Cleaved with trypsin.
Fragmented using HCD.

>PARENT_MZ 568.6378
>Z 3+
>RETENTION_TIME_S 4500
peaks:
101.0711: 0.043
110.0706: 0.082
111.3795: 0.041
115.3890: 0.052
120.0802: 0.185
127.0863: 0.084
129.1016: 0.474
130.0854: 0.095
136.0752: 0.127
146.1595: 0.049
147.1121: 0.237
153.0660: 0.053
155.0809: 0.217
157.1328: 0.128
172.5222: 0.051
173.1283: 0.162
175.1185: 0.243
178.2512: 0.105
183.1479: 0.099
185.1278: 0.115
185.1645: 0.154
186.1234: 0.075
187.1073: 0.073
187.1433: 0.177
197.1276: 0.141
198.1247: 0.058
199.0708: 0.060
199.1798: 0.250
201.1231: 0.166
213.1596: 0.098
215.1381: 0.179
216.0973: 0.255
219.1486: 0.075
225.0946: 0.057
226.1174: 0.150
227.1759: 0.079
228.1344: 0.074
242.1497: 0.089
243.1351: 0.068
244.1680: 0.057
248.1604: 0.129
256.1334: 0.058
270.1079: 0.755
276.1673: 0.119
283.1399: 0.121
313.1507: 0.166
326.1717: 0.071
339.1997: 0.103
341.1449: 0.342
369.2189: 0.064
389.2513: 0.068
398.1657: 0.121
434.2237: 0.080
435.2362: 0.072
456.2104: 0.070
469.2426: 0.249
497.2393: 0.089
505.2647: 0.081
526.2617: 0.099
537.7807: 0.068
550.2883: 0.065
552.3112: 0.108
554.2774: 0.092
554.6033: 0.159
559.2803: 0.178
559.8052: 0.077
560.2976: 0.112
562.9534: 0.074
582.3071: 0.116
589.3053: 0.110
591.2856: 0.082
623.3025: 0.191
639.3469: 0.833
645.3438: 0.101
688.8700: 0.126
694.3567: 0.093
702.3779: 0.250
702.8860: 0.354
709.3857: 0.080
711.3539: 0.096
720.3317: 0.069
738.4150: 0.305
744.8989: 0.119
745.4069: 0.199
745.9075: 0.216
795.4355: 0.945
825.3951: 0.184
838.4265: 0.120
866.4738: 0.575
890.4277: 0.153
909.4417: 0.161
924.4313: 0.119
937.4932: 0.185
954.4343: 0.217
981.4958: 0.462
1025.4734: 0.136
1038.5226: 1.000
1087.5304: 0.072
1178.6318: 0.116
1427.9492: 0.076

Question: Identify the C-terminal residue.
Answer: Lysine, K.

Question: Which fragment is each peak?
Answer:
m/z 639.3469: b6
m/z 866.4738: b8
m/z 129.1016: y1-H2O
m/z 702.8860: y12++ M+1
m/z 702.3779: y12++
m/z 147.1121: y1
m/z 120.0802: imm. F
m/z 937.4932: y8
m/z 248.1604: y2
m/z 283.1399: b3-H2O
m/z 838.4265: y7
m/z 1178.6318: y10
m/z 645.3438: y11-NH3++
m/z 526.2617: b5
m/z 130.0854: y1-NH3
m/z 434.2237: y4
m/z 709.3857: y6
m/z 562.9534: precursor-NH3+++
m/z 101.0711: imm. Q

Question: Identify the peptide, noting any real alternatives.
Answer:
1. DGKPQIQVEFKGETK (confidence 0.99)